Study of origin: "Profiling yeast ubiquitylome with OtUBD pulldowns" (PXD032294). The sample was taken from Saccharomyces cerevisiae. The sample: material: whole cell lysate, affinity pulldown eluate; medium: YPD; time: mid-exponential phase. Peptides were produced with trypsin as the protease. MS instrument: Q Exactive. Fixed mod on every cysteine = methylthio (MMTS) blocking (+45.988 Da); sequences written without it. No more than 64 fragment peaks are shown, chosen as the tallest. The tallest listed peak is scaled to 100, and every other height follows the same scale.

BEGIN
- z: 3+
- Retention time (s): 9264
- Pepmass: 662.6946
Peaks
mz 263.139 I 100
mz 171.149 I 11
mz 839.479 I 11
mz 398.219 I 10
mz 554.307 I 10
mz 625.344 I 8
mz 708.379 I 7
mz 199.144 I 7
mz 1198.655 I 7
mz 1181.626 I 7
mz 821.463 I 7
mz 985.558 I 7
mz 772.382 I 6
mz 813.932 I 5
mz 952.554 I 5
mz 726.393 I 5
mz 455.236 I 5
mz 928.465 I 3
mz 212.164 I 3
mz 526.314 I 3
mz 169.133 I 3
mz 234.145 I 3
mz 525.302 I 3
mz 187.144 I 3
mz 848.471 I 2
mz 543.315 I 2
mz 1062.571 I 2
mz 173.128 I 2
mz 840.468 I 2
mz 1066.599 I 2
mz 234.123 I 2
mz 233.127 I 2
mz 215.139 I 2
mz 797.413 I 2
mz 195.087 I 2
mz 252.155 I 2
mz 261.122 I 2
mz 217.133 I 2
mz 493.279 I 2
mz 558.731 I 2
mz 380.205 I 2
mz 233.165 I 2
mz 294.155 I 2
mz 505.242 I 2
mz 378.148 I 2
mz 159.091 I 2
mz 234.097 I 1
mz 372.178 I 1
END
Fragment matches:
- 263.14: y2 +PF
- 398.22: b3 +FIH
- 455.24: b4 +G
- 554.31: b5 +V
- 625.34: b6 +A
- 726.39: b7 +T
- 839.48: b8 +L
- 952.55: b9 +L
- 1066.60: b10 +N
- 1181.63: b11 +D
- 380.21: b3-H2O
- 708.38: b7-H2O
- 821.46: b8-H2O
- 797.41: b15-NH3++
- 233.17: a2
- 526.31: a5
- 187.14: int(TL-CO)
- 195.09: int(HG)
- 215.14: int(TL)
- 294.16: int(HGV)
Best match: FIHGVATLLNDKVDSIPF (0.99)
Elemental formula: C93H144N22O26 | Bond coverage: 10 of 17 | Protein: Vacuolar transporter chaperone complex subunit 4 (VTC4, P47075) | Position in protein: 459-476 | Species: Saccharomyces cerevisiae | Observed mass: 1985.062 Da | Peptide ends: one end was not made by the enzyme | Stretches of unproven order: F1-H3, K12-I16, P17-F18